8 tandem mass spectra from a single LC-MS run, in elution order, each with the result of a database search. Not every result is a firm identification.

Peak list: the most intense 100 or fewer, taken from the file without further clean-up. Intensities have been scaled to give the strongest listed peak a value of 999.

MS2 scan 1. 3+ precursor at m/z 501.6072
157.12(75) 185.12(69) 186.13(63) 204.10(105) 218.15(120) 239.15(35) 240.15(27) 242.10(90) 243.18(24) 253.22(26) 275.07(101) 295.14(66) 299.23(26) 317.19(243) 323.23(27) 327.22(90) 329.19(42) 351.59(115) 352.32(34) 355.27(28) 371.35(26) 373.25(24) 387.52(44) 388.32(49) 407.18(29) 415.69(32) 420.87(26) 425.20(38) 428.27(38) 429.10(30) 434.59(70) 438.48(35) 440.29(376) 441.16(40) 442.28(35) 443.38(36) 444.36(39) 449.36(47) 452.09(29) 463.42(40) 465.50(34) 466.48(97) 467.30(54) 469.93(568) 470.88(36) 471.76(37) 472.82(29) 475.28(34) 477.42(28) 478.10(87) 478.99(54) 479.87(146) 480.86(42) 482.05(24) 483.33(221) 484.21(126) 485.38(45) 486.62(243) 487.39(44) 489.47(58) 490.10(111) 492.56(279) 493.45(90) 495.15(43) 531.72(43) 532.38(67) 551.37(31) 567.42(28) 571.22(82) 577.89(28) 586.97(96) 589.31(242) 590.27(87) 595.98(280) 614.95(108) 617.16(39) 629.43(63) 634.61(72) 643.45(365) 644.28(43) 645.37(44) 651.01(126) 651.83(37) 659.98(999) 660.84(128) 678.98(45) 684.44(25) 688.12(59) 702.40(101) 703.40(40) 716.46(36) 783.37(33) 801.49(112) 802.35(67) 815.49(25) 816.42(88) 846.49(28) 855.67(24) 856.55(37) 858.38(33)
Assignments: 659.98 -> y11++, 440.29 -> y11+++, 643.45 -> b11++, 595.98 -> y10++, 486.62 -> b9++, 589.31 -> y5, 651.01 -> y11-H2O++, 218.15 -> y2, 351.59 -> y6++, 801.49 -> b7, 702.40 -> y6, 586.97 -> y10-H2O++, 590.27 -> y5 M+1, 571.22 -> b5, 185.12 -> b2, 532.38 -> y4, 802.35 -> b7 M+1, 703.40 -> y6 M+1
Match: AIKEETELGK(cam)EAK
Match confidence: tentative, 60%
Competing matches: AIKEETELGKE(cam)AK, speculative, 10%
Same sequence; the site is what is uncertain.

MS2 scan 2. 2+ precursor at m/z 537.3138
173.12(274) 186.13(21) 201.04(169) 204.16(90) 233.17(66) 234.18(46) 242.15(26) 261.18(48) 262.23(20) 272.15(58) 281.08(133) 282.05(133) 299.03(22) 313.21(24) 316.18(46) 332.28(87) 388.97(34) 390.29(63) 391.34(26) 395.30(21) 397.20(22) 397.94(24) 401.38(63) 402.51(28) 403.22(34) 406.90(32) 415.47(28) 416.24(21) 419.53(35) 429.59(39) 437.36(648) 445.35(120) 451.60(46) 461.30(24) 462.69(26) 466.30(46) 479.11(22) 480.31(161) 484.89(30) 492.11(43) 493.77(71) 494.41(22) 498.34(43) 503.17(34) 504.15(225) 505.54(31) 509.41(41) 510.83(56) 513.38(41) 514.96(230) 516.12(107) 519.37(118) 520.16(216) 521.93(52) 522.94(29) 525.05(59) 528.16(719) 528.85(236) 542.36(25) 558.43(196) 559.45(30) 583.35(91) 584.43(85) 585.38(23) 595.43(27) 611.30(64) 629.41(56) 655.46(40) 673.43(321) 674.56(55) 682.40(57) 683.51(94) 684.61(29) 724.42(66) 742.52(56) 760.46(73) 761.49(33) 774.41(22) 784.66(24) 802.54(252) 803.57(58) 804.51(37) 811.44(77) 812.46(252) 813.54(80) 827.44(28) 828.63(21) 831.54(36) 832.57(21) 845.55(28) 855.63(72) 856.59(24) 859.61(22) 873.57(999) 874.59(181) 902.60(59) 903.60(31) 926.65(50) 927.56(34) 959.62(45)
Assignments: 873.57 -> y7, 528.16 -> precursor-H2O++, 437.36 -> y7++, 673.43 -> y5, 173.12 -> a2, 802.54 -> y6, 558.43 -> y4, 874.59 -> y7 M+1, 201.04 -> b2, 445.35 -> y3, 332.28 -> y2, 724.42 -> b7-H2O, 611.30 -> b6-H2O, 272.15 -> b3, 803.57 -> y6 M+1, 742.52 -> b7, 629.41 -> b6, 674.56 -> y5 M+1, 498.34 -> b5-H2O, 655.46 -> y5-H2O, 559.45 -> y4 M+1
Match: SIAEDIIK(cam)K
Match confidence: fair, 65%
Competing matches: SIAEDIIKK(cam), speculative, 10%
Same sequence; the site is what is uncertain.

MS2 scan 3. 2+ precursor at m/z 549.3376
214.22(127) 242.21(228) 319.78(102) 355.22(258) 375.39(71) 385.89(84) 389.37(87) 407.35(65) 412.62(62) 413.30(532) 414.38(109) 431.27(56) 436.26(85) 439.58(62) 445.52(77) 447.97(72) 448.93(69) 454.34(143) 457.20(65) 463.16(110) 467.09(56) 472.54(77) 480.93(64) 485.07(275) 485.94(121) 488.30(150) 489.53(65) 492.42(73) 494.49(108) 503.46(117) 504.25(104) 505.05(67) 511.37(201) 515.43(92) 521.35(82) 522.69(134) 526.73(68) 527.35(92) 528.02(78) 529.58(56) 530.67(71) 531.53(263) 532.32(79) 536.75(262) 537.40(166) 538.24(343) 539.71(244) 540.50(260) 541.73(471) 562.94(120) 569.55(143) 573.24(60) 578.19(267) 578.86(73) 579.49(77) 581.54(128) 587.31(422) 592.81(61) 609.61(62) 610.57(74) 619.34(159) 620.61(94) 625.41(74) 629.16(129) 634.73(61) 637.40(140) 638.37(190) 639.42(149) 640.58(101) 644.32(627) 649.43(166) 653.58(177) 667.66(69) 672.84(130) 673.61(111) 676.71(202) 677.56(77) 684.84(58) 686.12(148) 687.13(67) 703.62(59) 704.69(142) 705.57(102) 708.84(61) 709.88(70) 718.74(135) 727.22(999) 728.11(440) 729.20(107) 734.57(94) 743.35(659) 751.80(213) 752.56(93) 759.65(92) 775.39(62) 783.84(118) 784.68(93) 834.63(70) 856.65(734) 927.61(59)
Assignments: 856.65 -> y9, 743.35 -> y8, 644.32 -> y7, 413.30 -> y4-H2O, 587.31 -> y6, 540.50 -> precursor-H2O++, 355.22 -> b3, 242.21 -> b2, 511.37 -> b5, 649.43 -> b7-H2O, 488.30 -> y5, 454.34 -> b4, 214.22 -> a2, 414.38 -> y4-H2O M+1, 436.26 -> b4-H2O, 610.57 -> b6, 927.61 -> y10, 431.27 -> y4
Match: (cam)-IAIVGVGNLGK
Match confidence: fair, 65%

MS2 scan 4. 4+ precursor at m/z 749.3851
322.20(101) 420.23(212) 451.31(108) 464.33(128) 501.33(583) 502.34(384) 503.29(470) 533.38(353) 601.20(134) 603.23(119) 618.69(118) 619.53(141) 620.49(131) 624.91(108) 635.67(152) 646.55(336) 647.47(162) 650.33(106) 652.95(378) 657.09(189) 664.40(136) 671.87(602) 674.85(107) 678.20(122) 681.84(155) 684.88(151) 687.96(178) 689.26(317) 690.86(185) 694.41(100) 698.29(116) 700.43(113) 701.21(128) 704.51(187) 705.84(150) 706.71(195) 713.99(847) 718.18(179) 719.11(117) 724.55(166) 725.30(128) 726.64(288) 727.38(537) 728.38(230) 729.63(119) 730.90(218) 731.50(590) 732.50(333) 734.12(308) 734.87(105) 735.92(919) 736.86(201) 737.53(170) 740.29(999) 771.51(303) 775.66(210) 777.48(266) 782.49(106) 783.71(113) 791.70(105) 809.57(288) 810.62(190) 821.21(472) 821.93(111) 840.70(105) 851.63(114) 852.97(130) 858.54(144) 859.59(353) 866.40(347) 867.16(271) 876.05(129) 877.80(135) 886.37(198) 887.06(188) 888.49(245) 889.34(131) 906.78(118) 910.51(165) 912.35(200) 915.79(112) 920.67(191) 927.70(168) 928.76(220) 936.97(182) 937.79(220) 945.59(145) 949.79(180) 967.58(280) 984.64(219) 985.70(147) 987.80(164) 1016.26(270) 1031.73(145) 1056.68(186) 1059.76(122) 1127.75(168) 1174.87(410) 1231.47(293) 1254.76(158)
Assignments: 821.21 -> b22+++, 1174.87 -> b21++, 533.38 -> y4, 646.55 -> y5, 1016.26 -> b18++, 420.23 -> y3, 886.37 -> b15++, 936.97 -> b16++, 987.80 -> b17++, 647.47 -> y5 M+1, 1059.76 -> b19++, 322.20 -> a3
Match: SVYKYEIFNEKGELATTGSTELIC(cam)IK isolated at M+1
Match confidence: good, 90%
Competing matches: SVYKYEIFN(deam)EKGELATTGSTELIC(cam)IK, speculative, 5%
Either deamidation, or the instrument picked a heavier isotope.
Modified residues: carbamidomethylation on C24
Calculated monoisotopic mass: 2992.5103 Da
Cleavages seen: 8 of 25

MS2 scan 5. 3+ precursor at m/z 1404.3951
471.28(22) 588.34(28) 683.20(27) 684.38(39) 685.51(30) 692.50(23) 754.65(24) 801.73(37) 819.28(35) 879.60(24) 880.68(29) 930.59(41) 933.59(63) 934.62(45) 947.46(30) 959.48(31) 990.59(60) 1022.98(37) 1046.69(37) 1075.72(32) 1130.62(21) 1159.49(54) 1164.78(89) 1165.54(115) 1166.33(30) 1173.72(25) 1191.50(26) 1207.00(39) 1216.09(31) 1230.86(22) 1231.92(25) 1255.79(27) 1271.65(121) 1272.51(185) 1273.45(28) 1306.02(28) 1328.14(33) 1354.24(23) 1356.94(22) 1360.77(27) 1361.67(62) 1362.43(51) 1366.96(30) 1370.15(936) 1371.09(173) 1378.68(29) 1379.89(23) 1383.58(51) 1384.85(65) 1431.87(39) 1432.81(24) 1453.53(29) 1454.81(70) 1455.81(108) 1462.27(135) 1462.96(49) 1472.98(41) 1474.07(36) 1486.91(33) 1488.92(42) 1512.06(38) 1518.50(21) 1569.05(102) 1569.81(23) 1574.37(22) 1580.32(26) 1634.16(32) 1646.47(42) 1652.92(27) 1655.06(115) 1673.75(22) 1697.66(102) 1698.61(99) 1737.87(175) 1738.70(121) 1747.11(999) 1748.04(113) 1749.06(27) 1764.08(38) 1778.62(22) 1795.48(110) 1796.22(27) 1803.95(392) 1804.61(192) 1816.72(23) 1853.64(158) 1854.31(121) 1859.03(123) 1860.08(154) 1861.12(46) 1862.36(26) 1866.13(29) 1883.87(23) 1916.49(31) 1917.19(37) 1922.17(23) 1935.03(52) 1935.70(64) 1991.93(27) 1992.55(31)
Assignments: 1747.11 -> y33++, 1370.15 -> y25++, 1803.95 -> y34++, 1272.51 -> y23++, 1737.87 -> y33-H2O++, 1853.64 -> y35++, 1860.08 -> y17 M+1, 1462.27 -> y27++, 1859.03 -> y17, 1271.65 -> b12-NH3, 1655.06 -> y31++, 1165.54 -> y21++, 1455.81 -> b14-NH3, 1697.66 -> b32++, 1569.05 -> y29++, 1454.81 -> b14-H2O, 933.59 -> y8, 1935.03 -> y36++, 934.62 -> y8 M+1, 1431.87 -> y13, 1046.69 -> y9, 588.34 -> b5-NH3, 1432.81 -> y13 M+1, 1230.86 -> y11
Match: QTIYVNPSGDNVIAPVLTGNLK(cm)PNTDSNALIDQQNTSIK
Match confidence: fair, 65%

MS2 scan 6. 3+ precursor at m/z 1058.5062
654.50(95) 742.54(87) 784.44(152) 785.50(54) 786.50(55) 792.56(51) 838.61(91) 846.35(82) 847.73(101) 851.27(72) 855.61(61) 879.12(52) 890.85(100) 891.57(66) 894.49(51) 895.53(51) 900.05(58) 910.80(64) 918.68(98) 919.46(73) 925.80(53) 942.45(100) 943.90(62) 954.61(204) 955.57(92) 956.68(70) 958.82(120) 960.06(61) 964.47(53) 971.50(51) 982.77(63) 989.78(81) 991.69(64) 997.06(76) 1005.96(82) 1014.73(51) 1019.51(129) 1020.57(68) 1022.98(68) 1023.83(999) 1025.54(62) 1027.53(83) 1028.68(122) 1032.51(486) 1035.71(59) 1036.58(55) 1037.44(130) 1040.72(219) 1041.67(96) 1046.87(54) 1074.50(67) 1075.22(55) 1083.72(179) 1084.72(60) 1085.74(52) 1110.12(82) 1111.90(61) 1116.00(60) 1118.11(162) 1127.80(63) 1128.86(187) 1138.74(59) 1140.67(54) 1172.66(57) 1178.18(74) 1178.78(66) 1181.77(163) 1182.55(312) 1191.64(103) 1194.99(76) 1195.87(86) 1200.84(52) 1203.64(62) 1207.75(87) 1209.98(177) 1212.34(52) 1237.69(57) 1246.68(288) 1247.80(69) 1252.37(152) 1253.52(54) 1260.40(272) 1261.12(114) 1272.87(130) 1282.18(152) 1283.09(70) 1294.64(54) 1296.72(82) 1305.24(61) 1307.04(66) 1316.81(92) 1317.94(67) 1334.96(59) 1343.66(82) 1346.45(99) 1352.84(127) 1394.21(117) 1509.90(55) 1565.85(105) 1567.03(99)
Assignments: 1246.68 -> y11, 1260.40 -> y24++, 954.61 -> y9, 1083.72 -> y10, 784.44 -> y7, 1252.37 -> b25++, 1019.51 -> b10, 1565.85 -> y14, 1191.64 -> b12, 847.73 -> y15++, 890.85 -> y16++ or b19++, 1567.03 -> y14 M+1, 918.68 -> b9, 654.50 -> b7, 955.57 -> y9 M+1, 1316.81 -> y25++ or b26-H2O++, 838.61 -> y15-H2O++, 1110.12 -> b22++, 1247.80 -> y11 M+1, 1020.57 -> b10 M+1, 1084.72 -> y10 M+1, 1138.74 -> b23++, 785.50 -> y7 M+1
Match: GKNAVAITYTGDGGSSQGDFYEGINFAAAYK isolated at M+1
Match confidence: good, 90%
Competing matches: GKNAVAITYTGDGGSSQ(deam)GDFYEGINFAAAYK, speculative, 10%
Either deamidation, or the instrument picked a heavier isotope.
Modified residues: none
Calculated monoisotopic mass: 3171.4785 Da
Cleavages seen: 12 of 30

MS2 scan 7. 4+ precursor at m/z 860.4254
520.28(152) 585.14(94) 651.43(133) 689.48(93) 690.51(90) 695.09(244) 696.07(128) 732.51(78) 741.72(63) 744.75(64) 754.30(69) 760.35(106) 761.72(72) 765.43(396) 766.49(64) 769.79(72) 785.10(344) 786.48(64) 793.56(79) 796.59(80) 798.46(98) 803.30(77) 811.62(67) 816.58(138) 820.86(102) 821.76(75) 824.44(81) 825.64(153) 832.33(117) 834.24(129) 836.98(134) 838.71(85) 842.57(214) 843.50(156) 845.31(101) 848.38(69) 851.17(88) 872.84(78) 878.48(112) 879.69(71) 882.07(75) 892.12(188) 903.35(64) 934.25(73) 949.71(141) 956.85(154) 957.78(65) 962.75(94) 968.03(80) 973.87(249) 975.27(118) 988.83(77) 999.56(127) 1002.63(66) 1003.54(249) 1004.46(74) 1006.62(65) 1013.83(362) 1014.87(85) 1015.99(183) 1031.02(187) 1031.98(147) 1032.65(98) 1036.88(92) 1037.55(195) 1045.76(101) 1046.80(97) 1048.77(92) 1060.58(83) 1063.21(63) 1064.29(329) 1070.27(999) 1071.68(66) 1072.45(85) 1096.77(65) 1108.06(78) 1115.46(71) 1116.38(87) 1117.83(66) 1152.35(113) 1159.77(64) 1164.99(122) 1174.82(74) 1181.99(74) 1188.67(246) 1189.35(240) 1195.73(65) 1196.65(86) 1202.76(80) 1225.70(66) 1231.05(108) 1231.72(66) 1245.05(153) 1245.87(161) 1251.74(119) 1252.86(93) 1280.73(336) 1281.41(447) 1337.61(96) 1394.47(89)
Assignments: 1070.27 -> y27+++ or b9, 1281.41 -> b22++, 765.43 -> y6, 1013.83 -> y25+++, 1280.73 -> b11, 1189.35 -> b20++, 1037.55 -> y26+++, 1015.99 -> y17++, 1245.87 -> b21++, 520.28 -> y4, 949.71 -> y8, 651.43 -> y5, 878.48 -> y7, 838.71 -> y14++, 766.49 -> y6 M+1
Match: VMVADYQ(deam)FDPLKNQITHIDFLAINMSEER
Match confidence: fair, 70%
Competing matches: VMVADYQFDPLKNQITHIDFLAINMSEER isolated at M+1, speculative, 15%
Either deamidation, or the instrument picked a heavier isotope.

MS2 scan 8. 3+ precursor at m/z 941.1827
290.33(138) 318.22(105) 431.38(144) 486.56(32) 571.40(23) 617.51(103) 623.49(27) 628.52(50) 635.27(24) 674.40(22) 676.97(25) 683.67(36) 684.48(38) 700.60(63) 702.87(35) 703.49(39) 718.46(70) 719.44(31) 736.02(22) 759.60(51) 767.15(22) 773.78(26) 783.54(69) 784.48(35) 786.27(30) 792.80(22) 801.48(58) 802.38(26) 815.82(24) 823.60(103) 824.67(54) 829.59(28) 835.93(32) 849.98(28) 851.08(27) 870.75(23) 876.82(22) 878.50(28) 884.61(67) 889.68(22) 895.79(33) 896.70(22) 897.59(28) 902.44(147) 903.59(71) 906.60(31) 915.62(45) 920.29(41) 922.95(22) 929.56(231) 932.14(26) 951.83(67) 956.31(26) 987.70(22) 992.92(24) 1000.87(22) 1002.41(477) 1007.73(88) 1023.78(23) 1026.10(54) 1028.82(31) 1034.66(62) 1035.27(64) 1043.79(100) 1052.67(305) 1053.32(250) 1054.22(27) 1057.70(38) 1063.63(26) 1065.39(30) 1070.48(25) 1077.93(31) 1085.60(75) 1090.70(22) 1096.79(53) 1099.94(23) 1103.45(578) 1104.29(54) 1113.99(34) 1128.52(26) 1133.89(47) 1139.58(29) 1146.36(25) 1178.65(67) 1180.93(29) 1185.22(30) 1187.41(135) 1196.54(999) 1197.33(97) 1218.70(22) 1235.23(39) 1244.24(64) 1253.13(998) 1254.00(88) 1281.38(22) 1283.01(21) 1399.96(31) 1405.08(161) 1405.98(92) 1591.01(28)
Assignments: 1196.54 -> y21++, 1253.13 -> y22++, 1103.45 -> y20++, 1002.41 -> y18++, 1052.67 -> y19++, 1405.08 -> y13, 431.38 -> b3, 290.33 -> a2, 1187.41 -> y21-H2O++, 318.22 -> b2, 617.51 -> b4, 823.60 -> y7, 1043.79 -> y19-H2O++, 1405.98 -> y13 M+1, 1007.73 -> y9, 718.46 -> b5, 951.83 -> y17++, 824.67 -> y7 M+1, 759.60 -> y14++, 719.44 -> b5 M+1, 623.49 -> y5
Match: (cam)-FIIWTTTPWTIPSNVAITVHPELK
Match confidence: fair, 70%

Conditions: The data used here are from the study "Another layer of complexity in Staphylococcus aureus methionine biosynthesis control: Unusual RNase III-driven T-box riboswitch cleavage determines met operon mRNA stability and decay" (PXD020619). The sample was prepared from Staphylococcus aureus subsp. aureus str. Newman. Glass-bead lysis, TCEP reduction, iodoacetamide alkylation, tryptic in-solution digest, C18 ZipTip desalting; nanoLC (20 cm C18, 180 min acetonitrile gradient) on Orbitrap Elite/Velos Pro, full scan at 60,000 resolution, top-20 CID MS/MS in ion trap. Sample conditions: strain: Newman; material: cells; medium: chemically defined medium without methionine; treatment: methionine addition after methionine deprivation; dose: 10 mM methionine; time: 240 min after methionine addition; method: Orbitrap Elite, label-free. The protease here was trypsin. Fragmentation mode: CID. Low-resolution MS/MS; allow 0.5 m/z on fragment masses.